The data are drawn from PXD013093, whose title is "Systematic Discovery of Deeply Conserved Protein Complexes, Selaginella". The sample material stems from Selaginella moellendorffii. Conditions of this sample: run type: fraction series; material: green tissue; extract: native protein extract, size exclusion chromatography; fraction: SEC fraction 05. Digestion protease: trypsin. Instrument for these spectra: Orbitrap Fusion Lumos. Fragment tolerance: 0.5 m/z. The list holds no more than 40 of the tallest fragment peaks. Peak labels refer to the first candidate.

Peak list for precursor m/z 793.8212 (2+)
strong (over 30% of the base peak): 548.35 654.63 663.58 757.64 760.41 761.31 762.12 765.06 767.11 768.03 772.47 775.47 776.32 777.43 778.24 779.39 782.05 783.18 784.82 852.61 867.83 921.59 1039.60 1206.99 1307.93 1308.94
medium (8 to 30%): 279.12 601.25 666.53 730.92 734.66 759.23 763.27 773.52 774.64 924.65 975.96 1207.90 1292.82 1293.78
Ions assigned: 548.35 y4; 663.58 y5; 921.59 y7; 1292.82 y10; 666.53 b5; 924.65 b7; 1039.60 b8; 784.82 parent-H2O²⁺; 1293.78 y10 isotope
Proposed peptide: FM[Oxidation]EELEEDPEM[Oxidation]R (high)
Formula: C65H99N15O27S2; Intensity explained: 24%